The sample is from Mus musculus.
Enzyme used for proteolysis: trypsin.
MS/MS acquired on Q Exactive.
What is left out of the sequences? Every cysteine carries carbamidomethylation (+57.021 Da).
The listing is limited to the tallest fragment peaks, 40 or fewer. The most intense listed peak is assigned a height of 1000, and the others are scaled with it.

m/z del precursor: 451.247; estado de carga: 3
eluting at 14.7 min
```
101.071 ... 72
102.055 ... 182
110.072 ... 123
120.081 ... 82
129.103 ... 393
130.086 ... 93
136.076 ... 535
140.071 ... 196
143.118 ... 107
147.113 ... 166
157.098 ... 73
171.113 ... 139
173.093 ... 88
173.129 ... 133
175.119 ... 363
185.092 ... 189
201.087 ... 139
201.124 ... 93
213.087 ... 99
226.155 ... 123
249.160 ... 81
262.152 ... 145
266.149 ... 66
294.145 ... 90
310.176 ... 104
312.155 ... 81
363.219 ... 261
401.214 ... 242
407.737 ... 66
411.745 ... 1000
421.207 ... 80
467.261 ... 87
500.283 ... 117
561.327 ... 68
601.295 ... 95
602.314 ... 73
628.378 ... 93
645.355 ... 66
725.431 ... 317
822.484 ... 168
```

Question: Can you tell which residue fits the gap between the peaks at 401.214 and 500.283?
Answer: The peaks are 99.069 apart, matching valine (V) with residue mass 99.068.

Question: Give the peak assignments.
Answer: y1 +R 175.119, y3 +PE 401.214, y4 +V 500.283, y5 +K 628.378, y6 +P 725.431, y6 2+ 363.219, y7 +P 822.484, y7 2+ 411.745, b2-H2O 213.087, b3-H2O 312.155, b9-H2O 2+ 467.261, a1 102.055, int. VA-CO 143.118, int. VA 171.113, int. AE-CO 173.093, int. TV-CO 173.129, int. AE 201.087, int. TV 201.124, int. PK 226.155

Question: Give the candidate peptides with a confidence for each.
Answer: ETVAEPPKVPER - 99%